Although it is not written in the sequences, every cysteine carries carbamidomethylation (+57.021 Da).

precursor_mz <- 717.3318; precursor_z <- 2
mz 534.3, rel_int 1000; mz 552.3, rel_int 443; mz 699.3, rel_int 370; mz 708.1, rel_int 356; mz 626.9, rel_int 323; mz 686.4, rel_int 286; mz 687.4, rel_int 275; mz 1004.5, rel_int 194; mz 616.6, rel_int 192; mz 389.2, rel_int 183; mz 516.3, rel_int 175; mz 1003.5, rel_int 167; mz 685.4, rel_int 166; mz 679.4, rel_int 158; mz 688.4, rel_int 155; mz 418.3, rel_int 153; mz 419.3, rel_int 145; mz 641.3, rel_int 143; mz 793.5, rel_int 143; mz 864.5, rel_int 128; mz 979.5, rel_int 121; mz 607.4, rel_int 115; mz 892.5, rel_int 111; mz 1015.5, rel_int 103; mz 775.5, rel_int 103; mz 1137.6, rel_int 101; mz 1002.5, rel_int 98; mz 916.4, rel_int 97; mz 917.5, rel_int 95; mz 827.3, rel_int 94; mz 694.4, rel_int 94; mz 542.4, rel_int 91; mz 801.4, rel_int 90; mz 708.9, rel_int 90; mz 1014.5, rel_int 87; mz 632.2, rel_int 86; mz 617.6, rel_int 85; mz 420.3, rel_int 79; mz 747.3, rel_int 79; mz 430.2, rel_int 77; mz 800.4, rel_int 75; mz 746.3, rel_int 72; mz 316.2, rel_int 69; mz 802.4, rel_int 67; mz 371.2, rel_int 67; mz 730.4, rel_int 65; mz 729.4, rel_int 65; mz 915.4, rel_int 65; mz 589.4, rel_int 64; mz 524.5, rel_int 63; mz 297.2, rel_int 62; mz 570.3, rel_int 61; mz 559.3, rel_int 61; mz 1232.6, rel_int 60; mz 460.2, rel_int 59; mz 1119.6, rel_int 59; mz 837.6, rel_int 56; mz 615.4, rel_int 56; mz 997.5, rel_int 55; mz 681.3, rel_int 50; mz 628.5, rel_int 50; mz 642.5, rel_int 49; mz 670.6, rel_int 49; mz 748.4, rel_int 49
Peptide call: ELHNISVADSAN(+0.98)Y (0.98)
PTMs: deamidation on N12; Chemical formula: C61H92N16O24; Mass error: +1.4 ppm; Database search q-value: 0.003; Taxon: Homo sapiens; Order taken from the database: E1-I5, S10-A11
Marked peaks: 297.2 [y2], 570.3 [y5], 641.3 [y6], 827.3 [y8], 607.4 [b5], 694.4 [b6], 793.5 [b7], 864.5 [b8], 979.5 [b9], 1137.6 [b11], 626.9 [b12++], 552.3 [y5-H2O], 589.4 [b5-H2O], 775.5 [b7-H2O], 1119.6 [b11-H2O], 708.1 [prec-H2O++], 642.5 [y6 M+1]

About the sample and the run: The sample was taken from Homo sapiens. The peptides come from proteins digested with chymotrypsin. Frag. method: CID. Fragment masses are of low resolution, good to about 0.5 m/z.